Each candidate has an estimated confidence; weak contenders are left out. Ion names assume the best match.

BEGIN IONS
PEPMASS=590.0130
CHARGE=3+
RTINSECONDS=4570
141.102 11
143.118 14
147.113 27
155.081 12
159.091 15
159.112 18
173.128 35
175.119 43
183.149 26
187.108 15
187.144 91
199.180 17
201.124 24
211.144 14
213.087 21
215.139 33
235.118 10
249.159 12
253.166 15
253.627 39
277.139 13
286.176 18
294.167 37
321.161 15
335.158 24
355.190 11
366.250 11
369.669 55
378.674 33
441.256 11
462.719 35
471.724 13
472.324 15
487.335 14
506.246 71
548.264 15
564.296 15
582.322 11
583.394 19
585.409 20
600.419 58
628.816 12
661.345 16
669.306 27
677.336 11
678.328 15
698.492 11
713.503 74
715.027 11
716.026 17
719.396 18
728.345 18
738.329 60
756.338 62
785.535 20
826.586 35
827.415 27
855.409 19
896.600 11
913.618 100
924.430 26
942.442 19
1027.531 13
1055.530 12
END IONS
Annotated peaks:
  147.113 y1
  187.108 b3-H2O²⁺
  201.124 y2-NH3
  213.087 internal PD
  235.118 internal HP
  253.627 b4²⁺
  277.139 b2-NH3
  294.167 b2
  335.158 b5²⁺
  369.669 b6-H2O²⁺
  378.674 b6²⁺
  462.719 b8-H2O²⁺
  471.724 b8²⁺
  487.335 y4
  506.246 b4
  583.394 y5-NH3
  600.419 y5
  669.306 b5
  713.503 y6
  719.396 b12²⁺
  728.345 a6
  738.329 b6-H2O
  756.338 b6
  826.586 y7
  827.415 a7
  855.409 b7
  896.600 y8-NH3
  913.618 y8
  924.430 b8-H2O
  942.442 b8
  1027.531 a9
  1055.530 b9
Match: RHPDYSVSLLLRIAK
Match probability: 0.99
Modifications: none | Molecular formula: C80H134N24O21 | Monoisotopic mass: 1767.0155 Da | Mass error: +0.9 ppm | Bonds covered: 11 of 14 | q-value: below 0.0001 | Source protein: Albumin (ALB, P35747) | Protein's organism: Equus caballus | Order not shown by the fragments: R1-H2, P3-D4, I13-A14

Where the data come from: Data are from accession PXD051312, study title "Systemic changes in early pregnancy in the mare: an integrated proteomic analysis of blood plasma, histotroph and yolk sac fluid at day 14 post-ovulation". The sample was sourced from Equus caballus. Digested with trypsin. The method of fragmentation was HCD.